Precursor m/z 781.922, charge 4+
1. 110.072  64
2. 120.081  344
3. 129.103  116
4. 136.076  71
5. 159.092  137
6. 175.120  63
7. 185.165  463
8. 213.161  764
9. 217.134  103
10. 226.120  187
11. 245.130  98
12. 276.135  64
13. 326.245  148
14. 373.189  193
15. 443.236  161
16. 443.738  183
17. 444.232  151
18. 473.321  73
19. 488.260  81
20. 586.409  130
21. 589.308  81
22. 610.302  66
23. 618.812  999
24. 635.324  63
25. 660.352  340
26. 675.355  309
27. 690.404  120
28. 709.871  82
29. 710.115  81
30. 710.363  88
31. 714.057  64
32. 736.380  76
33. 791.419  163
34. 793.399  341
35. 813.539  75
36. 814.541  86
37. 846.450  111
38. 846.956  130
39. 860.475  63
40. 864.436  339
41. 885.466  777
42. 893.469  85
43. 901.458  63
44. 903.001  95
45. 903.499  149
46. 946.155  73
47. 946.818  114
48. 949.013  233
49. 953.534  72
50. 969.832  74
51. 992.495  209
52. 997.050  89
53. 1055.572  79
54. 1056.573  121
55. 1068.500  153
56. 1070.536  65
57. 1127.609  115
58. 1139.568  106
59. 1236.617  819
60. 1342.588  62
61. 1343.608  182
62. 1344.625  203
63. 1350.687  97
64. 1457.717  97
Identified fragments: 110.07 = imm(H), 129.10 = y1-H2O+, 185.17 = a2+, 213.16 = b2+, 326.25 = b3+, 635.32 = y5+, 791.42 = y7+, 893.47 = y17++, 1127.61 = y21++, 1350.69 = y25++
Interpretation: VILVDTTERAQLPADLGDAEILGVVDHHK
Match probability: 90%
Monoisotopic mass: 3123.6564 Da
Bond coverage: 7 of 28
Source protein: inorganic diphosphatase (ppaC, Q72BJ9)
Protein positions: 68-96
Organism: Nitratidesulfovibrio vulgaris
Residues the ladder does not order: V1-I2, D5-E8, R9-L12, P13-L22, G23-V24, V25-K29

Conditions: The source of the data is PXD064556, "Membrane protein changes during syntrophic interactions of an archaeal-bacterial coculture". The study's record names Nitratidesulfovibrio vulgaris str. Hildenborough and Methanococcus maripaludis S2. Sample details: material: whole cells; medium: CCMA medium, anaerobic, 37 °C; time: stationary phase. The enzyme used for digestion was trypsin. The peptide ions were fragmented by HCD; the mass spectrometer was Orbitrap Exploris 480.